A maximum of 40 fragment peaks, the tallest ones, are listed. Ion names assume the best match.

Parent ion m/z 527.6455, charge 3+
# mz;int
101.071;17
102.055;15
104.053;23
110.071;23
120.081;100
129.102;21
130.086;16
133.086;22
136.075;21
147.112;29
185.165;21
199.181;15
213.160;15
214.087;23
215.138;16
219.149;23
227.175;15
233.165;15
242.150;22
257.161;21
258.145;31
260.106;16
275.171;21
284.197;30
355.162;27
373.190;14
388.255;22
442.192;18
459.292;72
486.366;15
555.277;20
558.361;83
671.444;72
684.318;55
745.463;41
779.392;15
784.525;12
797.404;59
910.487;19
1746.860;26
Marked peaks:
558.361 y(5)
459.292 y(4)
671.444 y(6)
797.404 b(7)
684.318 b(6)
258.145 y(2)-NH3
284.197 internal LVA
147.112 y(1)
355.162 internal PEQ
242.150 internal QL
388.255 y(3)
185.165 internal LV-CO
129.102 y(1)-H2O
257.161 y(2)-H2O
275.171 y(2)
555.277 b(5)
910.487 b(8)
442.192 b(4)
101.071 Q immonium
130.086 y(1)-NH3
199.181 internal LL-CO
213.160 internal LV
102.055 E immonium
227.175 internal LL
779.392 b(7)-H2O
784.525 y(7)
First choice: SPEQLELLLVALQK
Probability: 99%
Mods: none; Chemical formula: C72H125N17O22; Theoretical neutral mass: 1579.9185 Da; Share of listed intensity explained: 67%; Protein match: Myb-binding protein 1A-like protein (mybbp1a, Q6DRL5); Position in protein: 210-223; Order taken from the database: S1-Q4

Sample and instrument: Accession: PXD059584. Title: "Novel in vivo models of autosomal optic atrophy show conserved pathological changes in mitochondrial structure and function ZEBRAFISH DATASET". In terms of species, the sample is from Danio rerio. Experimental condition: material: larval heads. Cleaved with trypsin. The peptides were measured on Q Exactive. Processing: isotope clusters collapsed and converted to charge 1; other peaks left as measured.